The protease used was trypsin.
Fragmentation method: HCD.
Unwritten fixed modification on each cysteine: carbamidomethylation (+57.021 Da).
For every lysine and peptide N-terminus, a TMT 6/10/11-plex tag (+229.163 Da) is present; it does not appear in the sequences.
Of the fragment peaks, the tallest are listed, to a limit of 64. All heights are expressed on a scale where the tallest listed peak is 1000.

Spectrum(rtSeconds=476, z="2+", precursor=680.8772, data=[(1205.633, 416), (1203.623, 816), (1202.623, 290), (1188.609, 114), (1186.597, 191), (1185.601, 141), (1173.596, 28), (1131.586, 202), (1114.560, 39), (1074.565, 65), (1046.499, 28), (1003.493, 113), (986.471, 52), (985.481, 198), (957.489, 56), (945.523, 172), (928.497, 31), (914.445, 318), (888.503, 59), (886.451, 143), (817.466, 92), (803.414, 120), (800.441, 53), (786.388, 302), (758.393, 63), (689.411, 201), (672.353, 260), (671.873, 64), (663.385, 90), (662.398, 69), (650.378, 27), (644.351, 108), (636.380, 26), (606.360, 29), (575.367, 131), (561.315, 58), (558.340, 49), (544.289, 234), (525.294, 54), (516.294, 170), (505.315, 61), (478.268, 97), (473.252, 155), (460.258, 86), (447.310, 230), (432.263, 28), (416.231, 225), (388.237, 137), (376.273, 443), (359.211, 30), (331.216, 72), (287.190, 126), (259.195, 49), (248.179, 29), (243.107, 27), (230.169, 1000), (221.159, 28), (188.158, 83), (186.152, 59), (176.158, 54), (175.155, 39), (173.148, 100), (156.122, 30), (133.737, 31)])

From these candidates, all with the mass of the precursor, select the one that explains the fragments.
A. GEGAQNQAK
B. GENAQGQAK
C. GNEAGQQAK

Answer: A (GEGAQNQAK). Counting the matched b and y ions gives 15 for A, 10 for B and 8 for C.

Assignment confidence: near certain
Ions assigned: whole tag = 230.169; int(QN) = 243.107; a1 = 259.195; b1 = 287.190; y1 = 376.273; a2 = 388.237; b2 = 416.231; y2 = 447.310; b3 = 473.252; a4 = 516.294; b4 = 544.289; y3-NH3 = 558.340; y3 = 575.367; precursor-H2O++ = 671.873; y4 = 689.411; a6 = 758.393; b6 = 786.388; y5-NH3 = 800.441; y5 = 817.466; a7 = 886.451; y6 = 888.503; b7 = 914.445; y7-NH3 = 928.497; y7 = 945.523; a8 = 957.489; b8 = 985.481; y8 = 1074.565